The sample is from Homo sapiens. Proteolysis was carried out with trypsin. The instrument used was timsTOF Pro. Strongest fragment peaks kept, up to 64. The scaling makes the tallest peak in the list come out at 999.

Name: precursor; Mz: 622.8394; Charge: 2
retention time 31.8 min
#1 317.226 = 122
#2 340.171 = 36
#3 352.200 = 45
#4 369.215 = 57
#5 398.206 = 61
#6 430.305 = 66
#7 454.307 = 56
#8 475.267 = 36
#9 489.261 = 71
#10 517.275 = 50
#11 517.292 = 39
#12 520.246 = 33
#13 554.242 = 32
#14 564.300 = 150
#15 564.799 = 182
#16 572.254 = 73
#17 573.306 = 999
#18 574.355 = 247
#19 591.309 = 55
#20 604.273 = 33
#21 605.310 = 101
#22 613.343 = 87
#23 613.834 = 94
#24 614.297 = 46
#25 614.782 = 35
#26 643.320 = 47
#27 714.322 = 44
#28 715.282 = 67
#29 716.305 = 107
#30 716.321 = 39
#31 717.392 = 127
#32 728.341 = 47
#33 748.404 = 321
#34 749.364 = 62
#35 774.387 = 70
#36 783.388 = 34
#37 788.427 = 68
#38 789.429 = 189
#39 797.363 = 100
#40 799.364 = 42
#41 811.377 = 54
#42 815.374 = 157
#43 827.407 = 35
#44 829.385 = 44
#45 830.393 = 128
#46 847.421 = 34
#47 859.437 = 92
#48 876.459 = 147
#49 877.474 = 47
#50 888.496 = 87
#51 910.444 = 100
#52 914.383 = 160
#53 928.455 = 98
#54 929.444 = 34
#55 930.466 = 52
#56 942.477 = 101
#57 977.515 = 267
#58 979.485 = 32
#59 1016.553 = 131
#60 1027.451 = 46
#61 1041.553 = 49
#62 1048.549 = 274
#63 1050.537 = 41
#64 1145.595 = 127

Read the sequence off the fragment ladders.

The precursor is at m/z 622.8394, its charge is 2+, and its neutral mass is 1243.664 Da.

For the y series, read from the C-terminus and start from water plus a proton (19.018):
y? 430.305: +411.287 = a stretch of undetermined residues
y? 574.355: +144.050 = a gap consistent with G + S
y? 748.404: +174.049 = C(+71.04)
y? 876.459: +128.055 = Q
y? 977.515: +101.056 = T
y? 1048.549: +71.034 = A
y? 1145.595: +97.046 = P
MH+ - last y ion: 99.08 = V

b ions, from the N-terminus, starting at a proton (1.007):
b? 369.215: +368.208 = a stretch of undetermined residues
b? 728.341: +359.126 = a stretch of undetermined residues
b? 815.374: +87.033 = S
b? 928.455: +113.081 = L/I
b? 1041.553: +113.098 = L/I
Taking water and the last b ion from MH+ leaves 185.11 = a gap consistent with G + K

b 728.341 plus y 574.355 differs from the neutral mass plus two protons by 57.02 = G

Together the steps give VPATQC[Propionamide]GSLL[185.11], with each open stretch written as its mass. Leu and Ile weigh the same, so both are written L.

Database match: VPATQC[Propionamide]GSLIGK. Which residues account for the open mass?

185.11 Da is GK, whose residues add up to 185.116.
Total: 1243.659 Da calculated, 1243.664 Da from the precursor.

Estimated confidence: confident
Labelled peaks: {"y4": 430.305, "y6": 574.355, "y7": 748.404, "y8": 876.459, "y9": 977.515, "y9²⁺": 489.261, "y10": 1048.549, "y11": 1145.595, "y11²⁺": 573.306, "b4": 369.215, "b7": 728.341, "b8": 815.374, "b9": 928.455, "b10": 1041.553, "y8-NH3": 859.437, "y11-H2O²⁺": 564.300, "y11-NH3²⁺": 564.799, "b8-H2O": 797.363, "b9-H2O": 910.444, "precursor-H2O²⁺": 613.834, "int. PATQ": 398.206, "int. PATQC[Propionamide]": 572.254}